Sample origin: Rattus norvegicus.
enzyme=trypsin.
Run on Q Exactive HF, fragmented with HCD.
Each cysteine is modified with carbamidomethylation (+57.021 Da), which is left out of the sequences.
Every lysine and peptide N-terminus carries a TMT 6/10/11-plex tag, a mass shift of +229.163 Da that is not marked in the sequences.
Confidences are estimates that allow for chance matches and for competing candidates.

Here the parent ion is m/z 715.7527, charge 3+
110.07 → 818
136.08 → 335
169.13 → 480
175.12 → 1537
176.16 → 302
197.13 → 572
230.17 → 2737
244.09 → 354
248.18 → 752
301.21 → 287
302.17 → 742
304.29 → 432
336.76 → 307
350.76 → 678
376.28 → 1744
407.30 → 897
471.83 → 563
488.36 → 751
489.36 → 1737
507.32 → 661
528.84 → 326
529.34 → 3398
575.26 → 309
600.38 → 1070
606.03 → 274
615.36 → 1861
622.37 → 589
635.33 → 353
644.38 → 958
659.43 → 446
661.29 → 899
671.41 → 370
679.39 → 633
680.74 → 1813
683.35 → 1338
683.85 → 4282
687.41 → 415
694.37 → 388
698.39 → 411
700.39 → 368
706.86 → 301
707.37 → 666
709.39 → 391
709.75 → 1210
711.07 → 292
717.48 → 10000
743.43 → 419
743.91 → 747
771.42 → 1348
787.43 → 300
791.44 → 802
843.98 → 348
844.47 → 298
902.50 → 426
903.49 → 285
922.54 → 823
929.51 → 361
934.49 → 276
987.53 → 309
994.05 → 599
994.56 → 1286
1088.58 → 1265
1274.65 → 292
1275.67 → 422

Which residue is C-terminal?
Serine (S)

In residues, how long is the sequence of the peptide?
13 residues long.

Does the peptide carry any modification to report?
Yes, as follows: deamidation on N5.

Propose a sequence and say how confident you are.
KIIEN(deam)GENEKPVS - 0.99

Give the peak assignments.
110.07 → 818 ?
136.08 → 335 ?
169.13 → 480 ?
175.12 → 1537 ?
176.16 → 302 ?
197.13 → 572 ?
230.17 → 2737 cleaved tag
244.09 → 354 ?
248.18 → 752 ?
301.21 → 287 ?
302.17 → 742 y3
304.29 → 432 ?
336.76 → 307 ?
350.76 → 678 b2^2
376.28 → 1744 ?
407.30 → 897 b3^2
471.83 → 563 b4^2
488.36 → 751 ?
489.36 → 1737 ?
507.32 → 661 ?
528.84 → 326 ?
529.34 → 3398 b5^2
575.26 → 309 ?
600.38 → 1070 ?
606.03 → 274 ?
615.36 → 1861 ?
622.37 → 589 b7^2
635.33 → 353 ?
644.38 → 958 ?
659.43 → 446 y4
661.29 → 899 ?
671.41 → 370 ?
679.39 → 633 b8^2
680.74 → 1813 ?
683.35 → 1338 ?
683.85 → 4282 ?
687.41 → 415 ?
694.37 → 388 ?
698.39 → 411 ?
700.39 → 368 ?
706.86 → 301 ?
707.37 → 666 ?
709.39 → 391 ?
709.75 → 1210 precursor-18^3
711.07 → 292 ?
717.48 → 10000 ?
743.43 → 419 ?
743.91 → 747 b9^2
771.42 → 1348 ?
787.43 → 300 ?
791.44 → 802 ?
843.98 → 348 ?
844.47 → 298 ?
902.50 → 426 ?
903.49 → 285 ?
922.54 → 823 b10^2
929.51 → 361 ?
934.49 → 276 ?
987.53 → 309 ?
994.05 → 599 ?
994.56 → 1286 ?
1088.58 → 1265 y8
1274.65 → 292 ?
1275.67 → 422 ?